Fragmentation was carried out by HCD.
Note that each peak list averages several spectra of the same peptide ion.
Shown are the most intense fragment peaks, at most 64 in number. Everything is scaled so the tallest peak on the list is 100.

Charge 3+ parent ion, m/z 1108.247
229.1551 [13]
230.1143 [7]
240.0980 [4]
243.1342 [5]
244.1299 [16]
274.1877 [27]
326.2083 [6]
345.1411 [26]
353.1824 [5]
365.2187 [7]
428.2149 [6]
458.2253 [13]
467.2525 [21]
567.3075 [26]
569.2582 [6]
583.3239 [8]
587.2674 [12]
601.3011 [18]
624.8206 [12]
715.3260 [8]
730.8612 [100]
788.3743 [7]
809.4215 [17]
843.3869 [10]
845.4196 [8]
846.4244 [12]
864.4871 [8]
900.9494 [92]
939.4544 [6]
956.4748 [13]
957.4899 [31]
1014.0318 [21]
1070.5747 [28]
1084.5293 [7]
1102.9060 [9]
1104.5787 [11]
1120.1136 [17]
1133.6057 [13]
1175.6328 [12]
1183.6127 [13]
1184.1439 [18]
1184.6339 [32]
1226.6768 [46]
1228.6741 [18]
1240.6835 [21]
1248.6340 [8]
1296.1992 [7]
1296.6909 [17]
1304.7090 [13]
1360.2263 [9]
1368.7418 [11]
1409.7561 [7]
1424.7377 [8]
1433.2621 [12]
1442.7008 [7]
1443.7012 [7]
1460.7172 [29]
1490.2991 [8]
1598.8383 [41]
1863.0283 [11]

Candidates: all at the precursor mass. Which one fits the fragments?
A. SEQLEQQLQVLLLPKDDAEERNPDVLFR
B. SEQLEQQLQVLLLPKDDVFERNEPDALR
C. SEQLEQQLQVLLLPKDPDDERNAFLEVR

C
The number of matched b and y ions is 24 for A, 24 for B and 28 for C.

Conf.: firm, 99%
Labelled peaks:
243.1342: LE internal
244.1299: KD internal
274.1877: y2
345.1411: b3
458.2253: b4
567.3075: y9^2
569.2582: b5-H2O
587.2674: b5
624.8206: y10^2
715.3260: b6
730.8612: y12^2
788.3743: y13^2
843.3869: b7
900.9494: y15^2
956.4748: b8
957.4899: y16^2
1014.0318: y17^2
1070.5747: y18^2
1084.5293: b9
1120.1136: y19^2
1133.6057: y9
1175.6328: y20-NH3^2
1184.1439: y20^2
1184.6339: y20^2 13C
1240.6835: y21^2
1248.6340: y10
1296.1992: y22-NH3^2
1296.6909: b11
1304.7090: y22^2
1360.2263: y23-NH3^2
1368.7418: y23^2
1409.7561: b12
1424.7377: y24-NH3^2
1433.2621: y24^2
1442.7008: y12-H2O
1443.7012: y12-NH3
1460.7172: y12
1863.0283: b16